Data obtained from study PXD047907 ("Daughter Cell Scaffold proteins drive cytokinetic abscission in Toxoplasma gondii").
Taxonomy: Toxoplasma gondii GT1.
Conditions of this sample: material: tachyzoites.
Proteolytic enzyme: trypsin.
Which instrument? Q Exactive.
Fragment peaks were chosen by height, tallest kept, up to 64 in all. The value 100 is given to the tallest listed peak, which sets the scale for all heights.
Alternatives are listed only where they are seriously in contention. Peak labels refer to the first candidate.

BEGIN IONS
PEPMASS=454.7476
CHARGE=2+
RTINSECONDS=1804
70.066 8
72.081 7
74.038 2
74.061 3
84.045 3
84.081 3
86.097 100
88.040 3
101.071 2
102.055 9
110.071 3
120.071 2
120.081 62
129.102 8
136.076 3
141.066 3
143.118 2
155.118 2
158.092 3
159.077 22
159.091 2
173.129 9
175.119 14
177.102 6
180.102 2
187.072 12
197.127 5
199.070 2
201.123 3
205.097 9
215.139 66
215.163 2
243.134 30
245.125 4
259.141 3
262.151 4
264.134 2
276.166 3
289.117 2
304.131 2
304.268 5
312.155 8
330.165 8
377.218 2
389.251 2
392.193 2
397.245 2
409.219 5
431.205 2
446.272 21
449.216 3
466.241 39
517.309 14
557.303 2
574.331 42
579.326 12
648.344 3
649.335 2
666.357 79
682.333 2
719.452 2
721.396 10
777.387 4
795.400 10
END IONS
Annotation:
84.045 imm E-18
86.097 imm L/I
102.055 imm E
120.081 imm F
158.092 y1-17
173.129 int. SL-28
175.119 y1
177.102 int. GF-28
201.123 int. SL
205.097 int. GF
215.139 a2
243.134 b2
245.125 y2-17
262.151 y2
312.155 b3-18
330.165 b3
392.193 y3-17
409.219 y3
449.216 y4-17
466.241 y4
579.326 y5
648.344 y6-18
649.335 y6-17
666.357 y6
777.387 y7-18
795.400 y7
Top candidate: LESLGFSR (confident)
Molecular formula: C40H65N11O13; Calculated mass: 907.4763 Da; Precursor error: +4.7 ppm; Intensity explained: 70%; Bonds covered: 7 of 7; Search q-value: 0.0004; Protein: UV excision repair protein RAD23 (TGGT1_295340, A0A125YYY8); Organism: Toxoplasma gondii; Neutral mass: 907.481 Da; Order taken from the database: none
Another precursor seems to contribute: DAFGAGLTR/2 at m/z 454.24, with b2 187.072, y2 276.166, y3 389.251, y4 446.272, y5 517.309, y6 574.331, y7 721.396